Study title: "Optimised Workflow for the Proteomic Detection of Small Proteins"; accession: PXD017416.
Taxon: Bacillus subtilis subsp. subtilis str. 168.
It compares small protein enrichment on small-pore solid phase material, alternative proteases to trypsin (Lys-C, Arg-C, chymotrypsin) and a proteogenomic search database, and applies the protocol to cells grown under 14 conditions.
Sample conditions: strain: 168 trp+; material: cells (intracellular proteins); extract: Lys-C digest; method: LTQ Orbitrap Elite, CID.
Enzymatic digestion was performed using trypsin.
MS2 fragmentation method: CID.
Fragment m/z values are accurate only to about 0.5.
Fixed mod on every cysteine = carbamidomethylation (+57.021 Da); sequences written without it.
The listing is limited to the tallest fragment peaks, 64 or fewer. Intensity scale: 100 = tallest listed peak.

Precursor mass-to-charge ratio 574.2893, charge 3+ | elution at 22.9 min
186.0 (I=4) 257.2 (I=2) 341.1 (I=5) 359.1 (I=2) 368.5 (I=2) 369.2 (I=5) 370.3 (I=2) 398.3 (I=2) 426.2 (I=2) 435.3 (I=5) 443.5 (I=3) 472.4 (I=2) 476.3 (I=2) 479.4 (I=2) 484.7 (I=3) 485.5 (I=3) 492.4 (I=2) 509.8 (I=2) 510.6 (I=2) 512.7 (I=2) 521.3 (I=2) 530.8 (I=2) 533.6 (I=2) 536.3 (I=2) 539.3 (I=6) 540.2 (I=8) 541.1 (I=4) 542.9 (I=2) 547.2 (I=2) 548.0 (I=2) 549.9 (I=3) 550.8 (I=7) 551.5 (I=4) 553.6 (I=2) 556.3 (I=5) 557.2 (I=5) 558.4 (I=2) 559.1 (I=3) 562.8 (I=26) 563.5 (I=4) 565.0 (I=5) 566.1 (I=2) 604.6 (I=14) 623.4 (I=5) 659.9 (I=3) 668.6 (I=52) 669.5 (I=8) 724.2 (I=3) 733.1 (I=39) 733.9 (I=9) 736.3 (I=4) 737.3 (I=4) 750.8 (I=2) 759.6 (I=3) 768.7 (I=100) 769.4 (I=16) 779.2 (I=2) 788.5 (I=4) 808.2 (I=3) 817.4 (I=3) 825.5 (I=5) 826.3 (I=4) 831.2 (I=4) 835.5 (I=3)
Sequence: ANAEQESRVLM[Oxidation]LSEK (very high, 99%)
PTMs: oxidation on M11; Elemental formula: C70H121N21O27S; Calculated mass: 1719.8461 Da; Share of listed intensity explained: 51%; Bond coverage: 7 of 14; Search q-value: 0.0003; Protein match: Iron-sulfur cluster assembly protein SufD (sufD, O32165); Location: 344-358; Neutral mass: 1719.846 Da; Residues whose order the peaks leave open: E6-R8, L10-K15
Matched peaks:
  768.7 y13^2
  668.6 y11^2
  733.1 y12^2
  604.6 y10^2
  825.5 y14^2
  736.3 y6
  186.0 b2
  835.5 y7